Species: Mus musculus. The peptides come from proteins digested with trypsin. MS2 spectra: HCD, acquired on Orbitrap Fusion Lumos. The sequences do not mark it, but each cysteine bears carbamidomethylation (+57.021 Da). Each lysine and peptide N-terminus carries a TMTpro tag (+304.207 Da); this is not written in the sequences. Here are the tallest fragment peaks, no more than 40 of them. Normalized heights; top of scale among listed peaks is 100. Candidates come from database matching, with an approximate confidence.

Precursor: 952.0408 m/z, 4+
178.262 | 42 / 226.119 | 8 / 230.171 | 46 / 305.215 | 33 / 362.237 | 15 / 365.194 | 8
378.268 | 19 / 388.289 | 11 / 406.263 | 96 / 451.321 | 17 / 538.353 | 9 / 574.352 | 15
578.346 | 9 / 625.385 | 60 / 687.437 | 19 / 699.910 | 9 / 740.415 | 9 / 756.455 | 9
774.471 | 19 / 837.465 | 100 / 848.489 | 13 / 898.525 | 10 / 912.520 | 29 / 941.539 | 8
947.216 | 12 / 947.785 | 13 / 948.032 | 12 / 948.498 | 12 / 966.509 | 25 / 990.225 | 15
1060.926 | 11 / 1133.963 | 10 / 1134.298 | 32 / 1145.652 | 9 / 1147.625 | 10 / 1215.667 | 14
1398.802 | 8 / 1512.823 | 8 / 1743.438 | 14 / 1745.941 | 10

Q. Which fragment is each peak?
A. int PQ 226.119; tag ion 305.215; a1+ 378.268; b1+ 406.263; y1+ 451.321; y2+ 538.353; b3+ 574.352; b8++ 578.346; y3+ 625.385; b4+ 687.437; y7++ 699.910; y4+ 740.415; y8++ 756.455; b5+ 774.471; y5+ 837.465; b13++ 848.489; b14++ 912.520; b21+++ 947.216; precursor-NH3++++ 947.785; precursor-NH3++++ isotope 948.032; y6-H2O+ 948.498; y6+ 966.509; b22+++ 990.225; b24+++ 1060.926; y26+++ 1133.963; y26+++ isotope 1134.298; b19++ 1147.625; y7+ 1398.802

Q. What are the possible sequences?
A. TPALSPQRPLTTQQPQSGTLKEPDSSK
Reliability: 99%

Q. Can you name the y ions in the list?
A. y1, y2, y3, y4, y5, y6, y7, y8 and y26.

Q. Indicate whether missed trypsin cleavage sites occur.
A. The chain stayed uncut after K21, which makes 1.

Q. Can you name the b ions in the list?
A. b1, b3, b4, b5, b8, b13, b14, b19, b21, b22 and b24.

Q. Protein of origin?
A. Synapsin-2 (Syn2, Q64332), residues 422 to 448.